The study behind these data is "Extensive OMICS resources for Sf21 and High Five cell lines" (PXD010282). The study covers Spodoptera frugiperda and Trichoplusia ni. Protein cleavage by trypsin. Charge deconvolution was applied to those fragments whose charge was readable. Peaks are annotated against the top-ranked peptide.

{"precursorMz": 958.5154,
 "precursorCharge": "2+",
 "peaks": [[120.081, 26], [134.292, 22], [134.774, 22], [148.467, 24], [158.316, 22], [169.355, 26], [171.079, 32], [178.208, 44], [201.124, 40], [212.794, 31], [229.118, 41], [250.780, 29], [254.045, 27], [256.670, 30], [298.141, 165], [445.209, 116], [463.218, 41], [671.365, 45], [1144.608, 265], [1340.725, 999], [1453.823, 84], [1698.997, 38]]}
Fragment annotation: 1340.725 (y13+), 1144.608 (y11+), 298.141 (b3-H2O+), 445.209 (b4-H2O+), 1453.823 (y14+), 229.118 (b2+), 463.218 (b4+), 201.124 (a2+), 120.081 (imm. F)
Match: DLSFLPVSGQTGQGLLQR (low)